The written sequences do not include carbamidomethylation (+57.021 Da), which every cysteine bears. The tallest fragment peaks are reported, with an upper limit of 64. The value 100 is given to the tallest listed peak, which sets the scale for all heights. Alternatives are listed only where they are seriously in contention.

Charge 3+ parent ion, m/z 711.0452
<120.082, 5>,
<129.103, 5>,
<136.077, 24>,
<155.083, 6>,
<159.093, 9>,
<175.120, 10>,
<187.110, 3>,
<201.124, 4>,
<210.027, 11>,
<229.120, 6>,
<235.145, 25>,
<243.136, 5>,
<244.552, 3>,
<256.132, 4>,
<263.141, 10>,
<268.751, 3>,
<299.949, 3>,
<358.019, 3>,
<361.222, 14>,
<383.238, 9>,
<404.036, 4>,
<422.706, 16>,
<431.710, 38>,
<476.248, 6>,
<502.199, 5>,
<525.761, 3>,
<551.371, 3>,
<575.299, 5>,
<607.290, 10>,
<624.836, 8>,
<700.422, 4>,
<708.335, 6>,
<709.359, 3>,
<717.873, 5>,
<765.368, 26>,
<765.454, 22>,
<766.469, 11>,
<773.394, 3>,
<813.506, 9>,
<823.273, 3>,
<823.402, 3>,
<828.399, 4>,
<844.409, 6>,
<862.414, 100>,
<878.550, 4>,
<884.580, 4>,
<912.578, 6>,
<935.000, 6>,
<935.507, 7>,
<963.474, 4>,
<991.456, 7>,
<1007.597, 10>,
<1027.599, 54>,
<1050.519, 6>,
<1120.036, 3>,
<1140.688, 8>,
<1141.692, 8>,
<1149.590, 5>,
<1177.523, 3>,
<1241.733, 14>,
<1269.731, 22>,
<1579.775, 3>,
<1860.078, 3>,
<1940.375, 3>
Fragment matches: y1 +R 175.120, y3 +SV 361.222, y4 +D 476.248, y5 +M 607.290, y6 +T 708.335, y7 +G 765.368, y8 +P 862.414, y8(2+) 431.710, y9 +E 991.456, y17(2+) 935.000, b2 +YV 263.141, b6 700.422, b7 +L 813.506, b8 +V 912.578, b9 +D 1027.599, b10 +L 1140.688, b11 +E 1269.731, y8-18 844.409, y8-18(2+) 422.706, a2 235.145, a8 884.580, a11 1241.733, internal PG 155.083, internal SV 187.110, internal DL-28 201.124, internal DL 229.120, internal LE 243.136, internal PGT 256.132, internal PGTMD 502.199, internal PRAIL 551.371, immonium Y 136.077, y17(2+) isotope 935.507, b10 isotope 1141.692
Possible peptides:
* YVPRAILVDLEPGTMDSVR [0.99]
Modifications: none
Formula: C94H155N25O29S
Share of listed intensity explained: 74%
Bond coverage: 13 of 18
Measured neutral mass: 2130.114 Da
Order taken from the database: Y1-V2, P3-I6, S17-V18

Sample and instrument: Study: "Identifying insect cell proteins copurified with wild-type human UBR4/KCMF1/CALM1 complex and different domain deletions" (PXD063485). The sample was sourced from Trichoplusia ni. Digestion of the proteins employed trypsin. How were the spectra acquired? On Orbitrap Exploris 480, using HCD.